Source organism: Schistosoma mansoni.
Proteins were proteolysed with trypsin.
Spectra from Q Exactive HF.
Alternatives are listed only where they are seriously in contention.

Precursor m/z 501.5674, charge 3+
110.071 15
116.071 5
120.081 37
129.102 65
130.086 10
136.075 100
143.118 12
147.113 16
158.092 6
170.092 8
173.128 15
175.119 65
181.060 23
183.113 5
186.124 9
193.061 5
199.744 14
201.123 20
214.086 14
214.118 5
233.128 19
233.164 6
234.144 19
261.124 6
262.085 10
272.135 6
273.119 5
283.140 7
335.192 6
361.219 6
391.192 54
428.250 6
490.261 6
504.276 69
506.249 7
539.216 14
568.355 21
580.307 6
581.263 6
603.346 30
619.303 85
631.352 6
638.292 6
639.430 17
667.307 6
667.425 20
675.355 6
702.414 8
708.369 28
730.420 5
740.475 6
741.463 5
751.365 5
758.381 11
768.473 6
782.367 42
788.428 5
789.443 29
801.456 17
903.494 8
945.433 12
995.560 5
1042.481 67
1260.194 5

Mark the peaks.
y1 = 175.119; y3 = 391.192; y4 = 504.276; y5 = 619.303; y6 = 782.367; y7 = 945.433; y8 = 1042.481; b2 = 262.085; y1-NH3 = 158.092; y2-H2O = 272.135; y2-NH3 = 273.119; PY-CO internal = 233.128; PY internal = 261.124; PYYD internal = 539.216; imm(Y) = 136.075

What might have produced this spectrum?
1. NM[Oxidation]AKPYYDITDR (99%)

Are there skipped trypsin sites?
Count: 0.